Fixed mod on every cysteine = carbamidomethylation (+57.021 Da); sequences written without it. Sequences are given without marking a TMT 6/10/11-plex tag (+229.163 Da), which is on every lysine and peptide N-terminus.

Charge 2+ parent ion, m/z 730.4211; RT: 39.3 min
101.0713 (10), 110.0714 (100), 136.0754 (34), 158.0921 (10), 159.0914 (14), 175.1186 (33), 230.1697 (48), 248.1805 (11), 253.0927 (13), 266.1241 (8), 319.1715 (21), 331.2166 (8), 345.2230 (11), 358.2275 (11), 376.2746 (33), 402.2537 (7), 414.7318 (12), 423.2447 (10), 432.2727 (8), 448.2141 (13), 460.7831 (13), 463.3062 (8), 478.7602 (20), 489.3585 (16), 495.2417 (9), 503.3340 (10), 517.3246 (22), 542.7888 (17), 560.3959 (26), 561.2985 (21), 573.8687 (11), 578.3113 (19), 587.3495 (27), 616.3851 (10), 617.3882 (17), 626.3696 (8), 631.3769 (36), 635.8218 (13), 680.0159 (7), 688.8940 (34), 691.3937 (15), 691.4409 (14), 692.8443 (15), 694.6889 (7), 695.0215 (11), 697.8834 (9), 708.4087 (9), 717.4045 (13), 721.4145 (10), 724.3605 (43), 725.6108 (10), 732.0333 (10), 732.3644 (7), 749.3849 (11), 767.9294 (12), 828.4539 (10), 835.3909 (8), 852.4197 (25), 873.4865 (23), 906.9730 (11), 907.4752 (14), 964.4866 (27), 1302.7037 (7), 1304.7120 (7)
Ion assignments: y(1) = 175.1186, y(3) = 345.2230, y(5) = 587.3495, b(1) = 331.2166, b(2) = 402.2537, b(4) = 616.3851, b(7) = 873.4865, y(1)-NH3 = 158.0921, prec-H2O 2+ = 721.4145, cleaved tag = 230.1697
Top candidate: TATLAADLEAVR
Est. probability: 80%
Precursor neutral mass: 1458.828 Da

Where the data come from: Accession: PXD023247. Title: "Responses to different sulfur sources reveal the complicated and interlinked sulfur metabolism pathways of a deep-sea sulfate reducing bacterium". The sample derives from Oceanidesulfovibrio marinus. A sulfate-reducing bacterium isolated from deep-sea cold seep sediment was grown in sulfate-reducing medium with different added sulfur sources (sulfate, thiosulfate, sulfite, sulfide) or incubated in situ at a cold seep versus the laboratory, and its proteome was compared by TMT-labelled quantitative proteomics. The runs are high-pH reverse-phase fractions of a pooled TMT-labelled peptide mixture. Sample details: run type: fraction series; strain: CS1; material: cells. Digestion of the proteins employed trypsin. Run on Q Exactive Plus, fragmented with HCD.